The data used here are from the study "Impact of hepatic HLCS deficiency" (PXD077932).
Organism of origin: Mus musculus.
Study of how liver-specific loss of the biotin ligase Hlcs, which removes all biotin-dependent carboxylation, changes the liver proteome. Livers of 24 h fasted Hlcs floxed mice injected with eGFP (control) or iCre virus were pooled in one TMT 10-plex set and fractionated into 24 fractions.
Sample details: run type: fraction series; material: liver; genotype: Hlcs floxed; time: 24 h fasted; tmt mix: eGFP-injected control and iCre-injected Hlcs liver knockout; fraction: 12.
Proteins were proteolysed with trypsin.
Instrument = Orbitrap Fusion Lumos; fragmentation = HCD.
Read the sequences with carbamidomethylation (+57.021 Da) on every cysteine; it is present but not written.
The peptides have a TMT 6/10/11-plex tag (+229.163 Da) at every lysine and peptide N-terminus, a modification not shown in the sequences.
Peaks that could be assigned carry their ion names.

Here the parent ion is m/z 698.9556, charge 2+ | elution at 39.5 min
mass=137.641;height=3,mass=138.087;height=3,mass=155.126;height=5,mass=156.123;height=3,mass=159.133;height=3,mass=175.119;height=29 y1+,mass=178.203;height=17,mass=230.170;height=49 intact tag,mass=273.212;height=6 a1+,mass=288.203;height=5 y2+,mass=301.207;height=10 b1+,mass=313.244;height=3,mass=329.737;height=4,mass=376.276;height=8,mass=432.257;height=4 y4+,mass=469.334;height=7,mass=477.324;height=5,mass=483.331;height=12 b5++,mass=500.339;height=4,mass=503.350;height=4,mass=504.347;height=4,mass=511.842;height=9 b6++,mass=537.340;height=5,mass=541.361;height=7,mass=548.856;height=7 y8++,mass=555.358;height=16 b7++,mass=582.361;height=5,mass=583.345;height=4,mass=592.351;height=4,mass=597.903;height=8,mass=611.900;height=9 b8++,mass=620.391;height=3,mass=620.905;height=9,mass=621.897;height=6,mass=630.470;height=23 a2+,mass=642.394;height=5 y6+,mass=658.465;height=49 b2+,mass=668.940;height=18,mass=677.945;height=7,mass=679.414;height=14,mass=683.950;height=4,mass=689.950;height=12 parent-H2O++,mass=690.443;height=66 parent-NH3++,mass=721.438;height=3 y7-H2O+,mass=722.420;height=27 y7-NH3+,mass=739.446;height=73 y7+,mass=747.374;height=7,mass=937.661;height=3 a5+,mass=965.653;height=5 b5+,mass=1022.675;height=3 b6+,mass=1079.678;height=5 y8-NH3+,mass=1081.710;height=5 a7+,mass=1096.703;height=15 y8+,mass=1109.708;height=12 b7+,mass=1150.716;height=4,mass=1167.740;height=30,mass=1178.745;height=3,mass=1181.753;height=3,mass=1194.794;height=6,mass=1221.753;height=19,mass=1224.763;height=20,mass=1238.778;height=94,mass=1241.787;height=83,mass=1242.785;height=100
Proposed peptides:
1) AKPPLGSLR (near certain)
Modifications: only the fixed ones
Molecular formula: C58[13C]8H115N15[15N]2O15
Matched intensity: 46%
Neutral mass: 1395.897 Da
Order taken from the database: P4-L5